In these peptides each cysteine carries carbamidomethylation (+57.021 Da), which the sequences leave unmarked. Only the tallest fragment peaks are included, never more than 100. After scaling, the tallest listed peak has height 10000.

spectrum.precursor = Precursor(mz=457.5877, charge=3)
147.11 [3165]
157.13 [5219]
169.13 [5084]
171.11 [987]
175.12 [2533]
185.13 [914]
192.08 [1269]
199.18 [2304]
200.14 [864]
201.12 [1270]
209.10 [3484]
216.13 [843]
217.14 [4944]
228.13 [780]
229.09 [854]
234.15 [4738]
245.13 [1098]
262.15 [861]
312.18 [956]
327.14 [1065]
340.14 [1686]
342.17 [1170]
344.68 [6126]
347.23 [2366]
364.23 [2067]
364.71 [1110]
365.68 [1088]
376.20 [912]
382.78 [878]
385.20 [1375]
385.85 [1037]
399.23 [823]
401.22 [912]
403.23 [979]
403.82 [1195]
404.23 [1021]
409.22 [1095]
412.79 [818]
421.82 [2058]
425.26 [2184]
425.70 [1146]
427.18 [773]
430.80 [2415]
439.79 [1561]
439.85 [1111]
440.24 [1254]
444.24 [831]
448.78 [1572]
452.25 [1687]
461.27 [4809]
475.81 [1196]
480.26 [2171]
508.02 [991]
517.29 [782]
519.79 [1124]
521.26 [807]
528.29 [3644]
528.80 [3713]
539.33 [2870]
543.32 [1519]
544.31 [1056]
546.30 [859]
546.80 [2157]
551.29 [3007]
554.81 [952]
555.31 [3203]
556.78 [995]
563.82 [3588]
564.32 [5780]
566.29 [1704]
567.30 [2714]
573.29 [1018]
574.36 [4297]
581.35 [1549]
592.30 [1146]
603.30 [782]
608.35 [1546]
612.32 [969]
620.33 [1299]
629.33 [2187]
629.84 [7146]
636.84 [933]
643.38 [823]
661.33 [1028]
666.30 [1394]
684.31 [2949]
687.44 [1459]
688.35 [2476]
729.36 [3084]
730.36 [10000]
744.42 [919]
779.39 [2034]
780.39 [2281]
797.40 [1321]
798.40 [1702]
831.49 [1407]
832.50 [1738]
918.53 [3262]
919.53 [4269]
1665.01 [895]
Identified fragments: 147.11: y1 | 234.15: y2 | 347.23: y3 | 461.27: y4 | 574.36: y5 | 687.44: y6 | 831.49: y8 | 918.53: y9 | 528.29: y10²⁺ | 563.82: y11²⁺ | 629.33: y12²⁺ | 245.13: b2 | 684.31: b7 | 797.40: b8 | 216.13: y2-H2O | 444.24: y4-NH3 | 554.81: y11-H2O²⁺ | 620.33: y12-H2O²⁺ | 666.30: b7-H2O | 779.39: b8-H2O | 217.14: a2 | 340.14: int. MAH | 427.18: int. MAHS | 528.80: y10²⁺ isotope
Peptide call: LMAHSGSLLNLSK, probability 99%
PTMs: none
Precursor mass error: +1.8 ppm
Protein match: Nucleolar protein 5, putative (TGME49_205510, S8F8S4)
Protein positions: 302-314
Organism: Toxoplasma gondii
Neutral mass: 1369.741 Da
Stretches of unproven order: G6-S7

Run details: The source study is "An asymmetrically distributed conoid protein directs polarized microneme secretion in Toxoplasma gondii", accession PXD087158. Organism(s): Toxoplasma gondii ME49. The sample: extract: streptavidin enrichment of biotinylated proteins, in-gel tryptic digest. Enzymatic digestion was performed using trypsin.